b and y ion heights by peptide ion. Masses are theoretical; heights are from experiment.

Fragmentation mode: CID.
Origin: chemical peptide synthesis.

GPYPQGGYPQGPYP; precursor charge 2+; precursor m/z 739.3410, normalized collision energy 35
279.134	29	y(2)
318.145	108	b(3)
376.187	19	y(3)
415.198	29	b(4)
433.208	58	y(4)
543.256	194	b(5)
561.267	39	y(5)
600.278	74	b(6)
657.299	341	b(7)
658.320	999	y(6)
820.362	968	b(8)
821.383	334	y(7)
878.404	48	y(8)
917.415	7	b(9)
935.426	89	y(9)
1045.474	211	b(10)
1063.484	31	y(10)
1102.495	40	b(11)
1160.537	64	y(11)
1199.548	14	b(12)
1323.600	3	y(12)
1362.611	254	b(13)

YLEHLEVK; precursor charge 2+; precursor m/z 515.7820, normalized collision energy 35
147.113	15	y(1)
246.181	379	y(2)
272.132	4	b(4)^2
277.155	204	b(2)
313.187	14	y(5)^2
375.224	54	y(3)
377.708	82	y(6)^2
393.195	3	b(6)^2
406.197	48	b(3)
434.250	172	y(7)^2
442.729	5	b(7)^2
488.308	139	y(4)
543.256	54	b(4)
625.367	343	y(5)
656.340	94	b(5)
754.409	999	y(6)
785.383	780	b(6)
867.493	102	y(7)
884.451	217	b(7)

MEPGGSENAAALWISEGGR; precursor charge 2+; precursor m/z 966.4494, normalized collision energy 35
289.162	4	y(3)
358.143	2	b(3)
415.165	3	b(4)
418.204	7	y(4)
472.186	4	b(5)
505.237	44	y(5)
530.283	2	y(10)^2
559.218	5	b(6)
618.321	45	y(6)
687.344	1	y(13)^2
688.261	12	b(7)
730.860	2	y(14)^2
759.371	6	y(15)^2
787.882	6	y(16)^2
802.304	18	b(8)
804.400	100	y(7)
836.408	999	y(17)^2
873.341	20	b(9)
900.929	9	y(18)^2
917.484	54	y(8)
944.378	33	b(10)
988.521	57	y(9)
1015.415	24	b(11)
1059.558	50	y(10)
1128.499	50	b(12)
1130.595	14	y(11)
1244.638	21	y(12)
1314.578	29	b(13)
1373.681	13	y(13)
1427.662	32	b(14)
1460.713	11	y(14)
1514.694	6	b(15)
1517.734	6	y(15)
1574.756	8	y(16)
1643.737	7	b(16)
1671.808	13	y(17)
1700.758	2	b(17)
1757.780	2	b(18)

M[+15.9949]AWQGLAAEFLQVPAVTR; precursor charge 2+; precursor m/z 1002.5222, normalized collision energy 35
375.235	27	y(3)
405.159	38	b(3)
446.272	12	y(4)
533.218	36	b(4)
543.325	999	y(5)
580.327	3	y(10)^2
590.239	3	b(5)
642.393	362	y(6)
703.323	63	b(6)
707.906	4	y(13)^2
736.417	5	y(14)^2
770.452	219	y(7)
774.360	74	b(7)
800.446	23	y(15)^2
845.397	99	b(8)
883.536	143	y(8)
974.440	135	b(9)
1030.604	143	y(9)
1121.508	67	b(10)
1159.647	121	y(10)
1230.684	140	y(11)
1234.593	100	b(11)
1301.721	113	y(12)
1362.651	132	b(12)
1414.805	11	y(13)
1461.719	264	b(13)
1471.827	45	y(14)
1558.772	2	b(14)
1599.885	8	y(15)
1629.809	19	b(15)
1728.878	18	b(16)
1829.925	3	b(17)

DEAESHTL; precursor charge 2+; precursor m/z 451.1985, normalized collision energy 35
132.102	7	y(1)
229.124	6	y(4)^2
233.150	31	y(2)
245.077	646	b(2)
316.114	212	b(3)
329.164	19	y(6)^2
335.127	1	b(6)^2
370.208	36	y(3)
385.651	57	b(7)^2
393.685	9	y(7)^2
445.157	42	b(4)
457.241	95	y(4)
532.189	17	b(5)
586.283	330	y(5)
657.320	999	y(6)
669.247	34	b(6)
770.295	33	b(7)
786.363	1	y(7)